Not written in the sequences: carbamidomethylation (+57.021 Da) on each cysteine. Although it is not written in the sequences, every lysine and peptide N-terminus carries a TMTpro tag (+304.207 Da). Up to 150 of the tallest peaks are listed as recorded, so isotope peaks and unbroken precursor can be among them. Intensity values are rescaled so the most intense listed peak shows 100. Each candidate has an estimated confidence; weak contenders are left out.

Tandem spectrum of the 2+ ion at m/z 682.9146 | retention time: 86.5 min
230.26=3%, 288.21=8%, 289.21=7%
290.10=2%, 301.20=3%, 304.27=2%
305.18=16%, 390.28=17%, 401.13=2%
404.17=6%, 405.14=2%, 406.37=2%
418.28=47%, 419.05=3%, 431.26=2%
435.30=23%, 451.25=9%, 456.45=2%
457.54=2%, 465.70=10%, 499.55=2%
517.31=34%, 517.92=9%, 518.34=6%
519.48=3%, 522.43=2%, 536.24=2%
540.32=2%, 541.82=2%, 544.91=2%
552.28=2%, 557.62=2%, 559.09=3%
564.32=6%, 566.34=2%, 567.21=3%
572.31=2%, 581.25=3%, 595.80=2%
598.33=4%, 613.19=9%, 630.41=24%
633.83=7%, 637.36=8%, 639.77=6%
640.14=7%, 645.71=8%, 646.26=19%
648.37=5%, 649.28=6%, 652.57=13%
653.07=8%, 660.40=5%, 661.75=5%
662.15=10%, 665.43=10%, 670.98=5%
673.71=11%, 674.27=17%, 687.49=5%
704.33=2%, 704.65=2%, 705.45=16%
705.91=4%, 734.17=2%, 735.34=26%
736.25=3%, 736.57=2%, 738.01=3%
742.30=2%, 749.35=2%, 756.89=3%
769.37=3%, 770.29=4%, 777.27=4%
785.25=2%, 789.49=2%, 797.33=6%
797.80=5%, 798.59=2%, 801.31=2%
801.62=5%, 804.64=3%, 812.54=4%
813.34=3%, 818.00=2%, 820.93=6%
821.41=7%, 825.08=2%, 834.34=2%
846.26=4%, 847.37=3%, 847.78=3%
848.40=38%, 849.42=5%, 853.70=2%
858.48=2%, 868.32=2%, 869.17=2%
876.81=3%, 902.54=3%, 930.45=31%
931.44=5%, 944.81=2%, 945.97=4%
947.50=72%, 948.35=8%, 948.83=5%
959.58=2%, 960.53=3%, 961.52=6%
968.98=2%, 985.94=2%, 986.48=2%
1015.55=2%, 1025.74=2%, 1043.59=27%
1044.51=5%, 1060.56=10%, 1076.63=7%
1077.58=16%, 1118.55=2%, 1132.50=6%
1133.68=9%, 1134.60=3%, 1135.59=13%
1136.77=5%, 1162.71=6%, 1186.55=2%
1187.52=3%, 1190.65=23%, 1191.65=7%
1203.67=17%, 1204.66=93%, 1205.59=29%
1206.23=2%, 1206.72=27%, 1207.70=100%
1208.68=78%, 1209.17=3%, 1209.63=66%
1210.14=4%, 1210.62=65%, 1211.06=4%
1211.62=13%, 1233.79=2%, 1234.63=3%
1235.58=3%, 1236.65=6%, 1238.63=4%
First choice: LVLGNEIFR
Assignment confidence: 99%
Monoisotopic mass: 1363.8148 Da; Mass error: -0.1 ppm; Explained intensity: 30%; Bonds covered: 8 of 8; Source protein: NADH-quinone oxidoreductase subunit D (nuoD, A0A291QD97); Species: Streptomyces formicae; Measured neutral mass: 1363.815 Da; Stretches of unproven order: none
Marked peaks: y3 435.30; y4 564.32; y6 735.34; y7 848.40; y8 947.50; b1 418.28; b2 517.31; b3 630.41; b4 687.49; b6 930.45; b7 1043.59; b8 1190.65; y2-NH3 305.18; y5-H2O 660.40; a1 390.28; precursor-H2O++ 673.71; y6 isotope 736.25; y7 isotope 849.42; b6 isotope 931.44; y8 isotope 948.35; b7 isotope 1044.51; b8 isotope 1191.65

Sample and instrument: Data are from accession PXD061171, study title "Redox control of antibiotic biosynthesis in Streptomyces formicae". Species sampled: Streptomyces formicae. The sample: material: whole-cell biomass; medium: SFM agar; time: 5 days growth. enzyme=trypsin. Instrument and fragmentation method: Orbitrap Eclipse, CID. MS2 resolution: low (0.5 m/z tolerance).